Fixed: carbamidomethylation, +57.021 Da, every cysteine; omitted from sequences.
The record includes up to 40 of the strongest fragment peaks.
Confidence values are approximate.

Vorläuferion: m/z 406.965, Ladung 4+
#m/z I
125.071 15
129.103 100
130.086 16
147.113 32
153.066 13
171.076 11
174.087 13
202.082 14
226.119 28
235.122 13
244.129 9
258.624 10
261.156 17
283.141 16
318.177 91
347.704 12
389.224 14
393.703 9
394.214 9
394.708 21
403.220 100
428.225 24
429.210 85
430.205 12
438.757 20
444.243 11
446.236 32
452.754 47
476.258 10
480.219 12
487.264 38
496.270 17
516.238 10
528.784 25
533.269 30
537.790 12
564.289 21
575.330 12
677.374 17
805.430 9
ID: NSKPHIQVSTSQGNK
Chance of being right: 0.99
Alternative assignments: -
PTMs: none | Share of listed intensity explained: 80% | Cleavages seen: 11 of 14 | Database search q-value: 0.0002 | Measured neutral mass: 1623.831 Da
Fragment annotation:
129.103: y1-H2O
130.086: y1-NH3
147.113: y1
174.087: a2
202.082: b2
244.129: y2-NH3
258.624: y5-NH3++
261.156: y2
318.177: y3
394.214: b7-H2O++
394.708: b7-NH3++
403.220: b7++
428.225: y4-H2O
429.210: y4-NH3
444.243: b8-NH3++
446.236: y4
452.754: b8++
476.258: internal PHIQ
487.264: b9-H2O++
496.270: b9++
516.238: y5-NH3
533.269: y5
537.790: b10-H2O++
564.289: b5
575.330: internal PHIQV
677.374: b6
805.430: b7

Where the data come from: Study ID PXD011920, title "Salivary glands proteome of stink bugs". The sample: material: salivary glands (mature females); extract: soluble protein, trypsin digest. Proteins were cut into peptides with trypsin. Recorded on Q Exactive Plus.